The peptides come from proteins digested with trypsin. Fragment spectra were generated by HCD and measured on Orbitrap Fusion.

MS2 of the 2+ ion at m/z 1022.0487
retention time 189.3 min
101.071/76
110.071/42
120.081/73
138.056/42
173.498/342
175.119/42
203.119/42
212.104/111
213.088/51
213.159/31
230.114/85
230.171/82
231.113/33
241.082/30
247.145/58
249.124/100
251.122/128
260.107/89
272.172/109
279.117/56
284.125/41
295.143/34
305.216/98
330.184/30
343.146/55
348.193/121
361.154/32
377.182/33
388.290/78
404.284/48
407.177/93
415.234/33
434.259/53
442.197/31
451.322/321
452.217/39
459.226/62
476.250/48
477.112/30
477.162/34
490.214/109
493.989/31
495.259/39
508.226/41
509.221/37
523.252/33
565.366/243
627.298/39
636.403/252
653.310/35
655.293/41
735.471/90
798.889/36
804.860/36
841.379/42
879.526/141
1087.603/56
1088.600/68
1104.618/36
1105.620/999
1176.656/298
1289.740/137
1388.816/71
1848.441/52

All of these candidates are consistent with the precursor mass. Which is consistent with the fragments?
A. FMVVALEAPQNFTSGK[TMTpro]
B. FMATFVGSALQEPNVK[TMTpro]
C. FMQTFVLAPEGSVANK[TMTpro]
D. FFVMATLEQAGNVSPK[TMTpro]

Choose C, FMQTFVLAPEGSVANK[TMTpro].

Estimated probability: 0.99
Peak identities: 451.32 y1 | 565.37 y2 | 636.40 y3 | 735.47 y4 | 879.53 y6 | 1105.62 y8 | 1176.66 y9 | 1289.74 y10 | 1388.82 y11 | 279.12 b2 | 407.18 b3 | 508.23 b4 | 655.29 b5 | 1087.60 y8-H2O | 1088.60 y8-NH3 | 490.21 b4-H2O | 251.12 a2 | 627.30 a5 | 212.10 internal QT-H2O | 213.16 internal VL | 230.11 internal QT | 231.11 internal TF-H2O | 247.15 internal FV | 249.12 internal TF | 260.11 internal MQ | 284.13 internal PEG | 330.18 internal TFV-H2O | 343.15 internal MQT-H2O | 348.19 internal TFV | 361.15 internal MQT | 377.18 internal QTF | 476.25 internal QTFV | 101.07 Q immonium | 120.08 F immonium | 305.22 intact tag